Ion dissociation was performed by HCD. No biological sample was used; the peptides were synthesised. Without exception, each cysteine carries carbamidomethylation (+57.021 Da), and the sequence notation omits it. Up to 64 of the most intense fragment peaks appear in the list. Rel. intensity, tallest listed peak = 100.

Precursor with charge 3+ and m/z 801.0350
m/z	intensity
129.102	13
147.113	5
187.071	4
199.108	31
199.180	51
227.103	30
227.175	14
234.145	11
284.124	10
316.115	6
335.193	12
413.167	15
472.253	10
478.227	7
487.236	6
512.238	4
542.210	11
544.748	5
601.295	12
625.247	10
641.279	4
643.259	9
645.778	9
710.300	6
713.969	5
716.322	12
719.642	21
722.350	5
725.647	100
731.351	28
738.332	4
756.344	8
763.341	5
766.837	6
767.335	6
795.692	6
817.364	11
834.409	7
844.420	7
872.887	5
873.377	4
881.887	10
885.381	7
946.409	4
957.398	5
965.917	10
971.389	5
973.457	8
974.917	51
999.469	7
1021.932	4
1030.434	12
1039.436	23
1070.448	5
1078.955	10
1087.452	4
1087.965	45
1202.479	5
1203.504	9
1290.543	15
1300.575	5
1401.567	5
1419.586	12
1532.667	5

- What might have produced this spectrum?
  - LLPEGEETLESDDEKDEHTSK (prob. 99%)

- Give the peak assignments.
  y19(3+) at 725.647 | y17(2+) at 974.917 | a2 at 199.180 | y19(2+) at 1087.965 | internal PE-CO at 199.108 | internal PE at 227.103 | y18(2+) at 1039.436 | y11 at 1290.543 | internal PEGE at 413.167 | b2 at 227.175 | y1-H2O at 129.102 | y5 at 601.295 | y3 at 335.193 | y12 at 1419.586 | y18-H2O(2+) at 1030.434 | y6 at 716.322 | internal PEGEE at 542.210 | y14(2+) at 817.364 | y2 at 234.145 | y19-H2O(2+) at 1078.955 | y4 at 472.253 | y15(2+) at 881.887 | y17-H2O(2+) at 965.917 | internal PEG at 284.124 | y11(2+) at 645.778 | y10 at 1203.504 | internal PEGEET at 643.259 | y8 at 973.457 | y8-H2O(2+) at 478.227 | y7 at 844.420 | y8(2+) at 487.236 | y12(2+) at 710.300 | y13(2+) 13C at 767.335 | internal EGE at 316.115 | y13(2+) at 766.837 | y15-H2O(2+) at 872.887 | y12-H2O at 1401.567 | y1 at 147.113 | y20(3+) at 763.341 | y9(2+) at 544.748 | y13 at 1532.667 | y15-NH3(2+) at 873.377 | internal EG at 187.071 | y16(2+) at 946.409